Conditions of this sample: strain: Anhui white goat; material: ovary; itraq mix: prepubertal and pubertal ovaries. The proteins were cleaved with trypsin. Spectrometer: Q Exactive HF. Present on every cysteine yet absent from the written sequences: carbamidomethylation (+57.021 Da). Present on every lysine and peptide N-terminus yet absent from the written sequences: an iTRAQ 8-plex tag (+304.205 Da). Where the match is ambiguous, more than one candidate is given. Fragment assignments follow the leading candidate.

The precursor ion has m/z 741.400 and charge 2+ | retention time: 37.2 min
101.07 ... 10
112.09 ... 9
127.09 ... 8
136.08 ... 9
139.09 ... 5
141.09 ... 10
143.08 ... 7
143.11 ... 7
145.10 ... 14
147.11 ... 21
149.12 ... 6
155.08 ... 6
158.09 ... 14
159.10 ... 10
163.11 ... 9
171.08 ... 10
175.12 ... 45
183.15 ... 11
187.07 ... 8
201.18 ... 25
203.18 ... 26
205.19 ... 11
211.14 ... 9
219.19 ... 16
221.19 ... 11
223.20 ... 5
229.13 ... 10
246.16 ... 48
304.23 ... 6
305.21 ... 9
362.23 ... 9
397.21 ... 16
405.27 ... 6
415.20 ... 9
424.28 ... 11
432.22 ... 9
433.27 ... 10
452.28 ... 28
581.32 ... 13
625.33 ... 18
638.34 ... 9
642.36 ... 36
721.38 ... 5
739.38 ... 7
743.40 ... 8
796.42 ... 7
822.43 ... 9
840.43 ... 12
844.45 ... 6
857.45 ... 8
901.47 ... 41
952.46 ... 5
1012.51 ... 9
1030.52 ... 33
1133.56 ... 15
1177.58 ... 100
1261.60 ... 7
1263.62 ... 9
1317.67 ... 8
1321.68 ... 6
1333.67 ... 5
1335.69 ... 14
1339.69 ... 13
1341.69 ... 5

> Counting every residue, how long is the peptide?
11 residues.

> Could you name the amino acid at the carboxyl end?
R, arginine.

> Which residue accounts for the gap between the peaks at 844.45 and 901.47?
A residue mass of 57.02, that of glycine (G), matches the observed gap of 57.02.

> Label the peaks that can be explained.
112.09 = R-NH3 immonium; 158.09 = y1-NH3; 175.12 = y1; 183.15 = int(PL-CO); 187.07 = int(EG); 211.14 = int(PL); 229.13 = y2-NH3; 246.16 = y2; 397.21 = int(PLGE); 415.20 = y4-NH3; 424.28 = a1; 432.22 = y4; 452.28 = b1; 581.32 = b2; 625.33 = y6-NH3; 638.34 = b3; 642.36 = y6; 721.38 = b4-H2O; 739.38 = b4; 743.40 = y7; 822.43 = b5-H2O; 840.43 = b5; 844.45 = y8; 901.47 = y9; 1012.51 = y10-H2O; 1030.52 = y10

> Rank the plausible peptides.
#1 FEGTTPLGEAR [secure, 99%]

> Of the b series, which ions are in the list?
b1, b2, b3, b4 and b5.

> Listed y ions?
y1, y2, y4, y6, y7, y8, y9 and y10.

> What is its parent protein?
VPS26 retromer complex component B (VPS26B, A0A452F1Z0), residues 311 to 321.

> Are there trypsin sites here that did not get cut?
Zero missed sites.